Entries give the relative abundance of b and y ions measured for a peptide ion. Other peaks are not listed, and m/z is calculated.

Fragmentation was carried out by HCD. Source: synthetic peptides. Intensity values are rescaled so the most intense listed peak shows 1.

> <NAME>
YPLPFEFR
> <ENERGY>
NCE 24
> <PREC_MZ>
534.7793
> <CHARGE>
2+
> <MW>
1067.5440
peak, mz, rel. int., Ion
1, 175.119, 0.02, y1
2, 261.123, 0.36, b2
3, 322.187, 0.07, y2
4, 348.179, 0.16, y5++
5, 374.207, 0.29, b3
6, 404.721, 0.19, y6++
7, 453.248, 0.40, y7++
8, 471.260, 0.02, b4
9, 598.298, 0.04, y4
10, 695.351, 1.00, y5
11, 747.371, 0.04, b6
12, 808.435, 0.29, y6
13, 905.488, 0.09, y7

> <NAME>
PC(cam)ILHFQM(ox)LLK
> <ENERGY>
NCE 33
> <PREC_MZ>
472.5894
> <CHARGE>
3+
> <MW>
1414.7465
peak, mz, rel. int., Ion
1, 147.113, 1.00, y1
2, 187.144, 0.16, y3++
3, 258.091, 0.35, b2
4, 260.197, 0.38, y2
5, 311.163, 0.25, b5++
6, 371.175, 0.37, b3
7, 448.726, 0.72, b7++
8, 466.755, 0.20, y7++
9, 484.259, 0.36, b4
10, 522.244, 0.84, b8++
11, 621.318, 0.32, b5
12, 659.854, 0.39, y10++
13, 795.443, 0.19, y6
14, 932.502, 0.14, y7

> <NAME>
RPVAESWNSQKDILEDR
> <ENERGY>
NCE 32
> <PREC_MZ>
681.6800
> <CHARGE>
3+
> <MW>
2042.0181
peak, mz, rel. int., Ion
1, 175.119, 0.80, y1
2, 254.161, 0.05, b2
3, 290.146, 0.27, y2
4, 353.230, 0.08, b3
5, 413.714, 0.05, b7++
6, 419.188, 0.18, y3
7, 424.267, 0.07, b4
8, 444.743, 0.17, y7++
9, 470.735, 0.09, b8++
10, 508.772, 0.02, y8++
11, 514.251, 0.20, b9++
12, 532.273, 0.42, y4
13, 552.288, 0.12, y9++
14, 553.309, 0.28, b5
15, 609.310, 0.08, y10++
16, 640.341, 0.44, b6
17, 645.357, 0.55, y5
18, 699.842, 0.38, b12++
19, 745.865, 0.04, y12++
20, 756.384, 0.11, b13++
21, 760.384, 1.00, y6
22, 826.421, 0.39, b7
23, 845.905, 0.03, y14++
24, 888.479, 0.45, y7
25, 934.961, 0.08, b16++
26, 940.464, 0.31, b8
27, 943.966, 0.09, y16++
28, 1016.537, 0.11, y8
29, 1027.496, 0.15, b9
30, 1103.569, 0.13, y9
31, 1155.554, 0.21, b10
32, 1217.612, 0.07, y10

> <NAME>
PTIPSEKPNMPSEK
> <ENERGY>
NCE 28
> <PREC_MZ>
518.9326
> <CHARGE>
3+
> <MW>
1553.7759
peak, mz, rel. int., Ion
1, 147.113, 0.03, y1
2, 199.108, 0.17, b2
3, 276.155, 0.01, y2
4, 312.192, 0.05, b3
5, 363.187, 0.01, y3
6, 377.211, 0.01, b7++
7, 401.692, 0.05, y7++
8, 409.245, 0.01, b4
9, 425.737, 0.01, b8++
10, 460.240, 0.05, y4
11, 465.739, 0.01, y8++
12, 482.759, 0.01, b9++
13, 496.277, 0.01, b5
14, 530.261, 0.01, y9++
15, 548.279, 0.01, b10++
16, 573.777, 0.05, y10++
17, 591.281, 0.01, y5
18, 622.303, 1.00, y11++
19, 625.319, 0.01, b6
20, 640.321, 0.01, b12++
21, 678.845, 0.17, y12++
22, 704.842, 0.01, b13++
23, 705.324, 0.01, y6
24, 729.369, 0.08, y13++
25, 753.414, 0.01, b7
26, 802.376, 0.11, y7
27, 930.471, 0.01, y8
28, 1059.514, 0.01, y9
29, 1146.546, 0.01, y10
30, 1243.599, 0.01, y11

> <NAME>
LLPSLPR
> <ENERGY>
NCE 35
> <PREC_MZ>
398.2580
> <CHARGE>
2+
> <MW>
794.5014
peak, mz, rel. int., Ion
1, 175.119, 0.10, y1
2, 227.175, 0.10, b2
3, 272.172, 0.12, y2
4, 285.174, 0.64, y5++
5, 385.256, 0.16, y3
6, 472.288, 0.68, y4
7, 569.341, 1.00, y5

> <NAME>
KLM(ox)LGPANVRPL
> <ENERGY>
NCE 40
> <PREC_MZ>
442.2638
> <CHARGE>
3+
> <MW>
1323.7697
peak, mz, rel. int., Ion
1, 132.102, 0.02, y1
2, 195.114, 0.13, b3++
3, 229.155, 0.47, y2
4, 242.186, 0.03, b2
5, 280.167, 0.13, b5++
6, 328.694, 0.01, b6++
7, 383.732, 0.04, y7++
8, 385.256, 0.39, y3
9, 389.222, 0.59, b3
10, 484.324, 0.45, y4
11, 502.306, 0.20, b4
12, 542.303, 0.05, y10++
13, 559.327, 0.97, b5
14, 598.367, 1.00, y5
15, 669.404, 0.50, y6
16, 727.417, 0.05, b7
17, 766.457, 0.13, y7
18, 823.478, 0.02, y8
19, 841.460, 0.02, b8